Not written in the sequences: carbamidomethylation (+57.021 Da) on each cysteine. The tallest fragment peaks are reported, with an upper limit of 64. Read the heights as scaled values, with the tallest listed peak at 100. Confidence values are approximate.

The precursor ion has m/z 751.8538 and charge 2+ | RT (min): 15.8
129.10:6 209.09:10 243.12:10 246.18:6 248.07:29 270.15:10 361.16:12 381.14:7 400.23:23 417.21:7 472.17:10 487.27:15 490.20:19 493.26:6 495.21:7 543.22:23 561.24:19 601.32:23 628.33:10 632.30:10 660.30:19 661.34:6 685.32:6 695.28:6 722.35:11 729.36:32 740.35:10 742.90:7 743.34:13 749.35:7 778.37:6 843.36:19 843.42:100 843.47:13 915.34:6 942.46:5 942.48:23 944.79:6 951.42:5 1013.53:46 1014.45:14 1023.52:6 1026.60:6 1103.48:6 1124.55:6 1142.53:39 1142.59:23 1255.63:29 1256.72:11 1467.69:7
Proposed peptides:
1. SCLEAVNQNSPGAR [almost certain]
Molecular formula: C59H99N21O23S
Error: -0.9 ppm
Bonds covered: 9 of 13
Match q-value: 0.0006
Neutral mass: 1501.693 Da
Peak labels:
- 400.23: y4
- 487.27: y5
- 601.32: y6
- 729.36: y7
- 843.42: y8
- 942.48: y9
- 1013.53: y10
- 1142.53: y11
- 1255.63: y12
- 628.33: y12^2+
- 248.07: b2
- 361.16: b3
- 490.20: b4
- 561.24: b5
- 660.30: b6
- 1103.48: b10
- 1124.55: y11-H2O
- 543.22: b5-H2O
- 743.34: parent-NH3^2+

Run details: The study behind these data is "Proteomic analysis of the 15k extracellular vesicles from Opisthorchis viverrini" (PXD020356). The analysed material came from Opisthorchis viverrini. Sample details: material: extracellular vesicles pelleting at 15,000 g (microvesicles); extract: EV cargo (luminal) proteins. Digestion of the proteins employed trypsin. Instrument | TripleTOF 6600.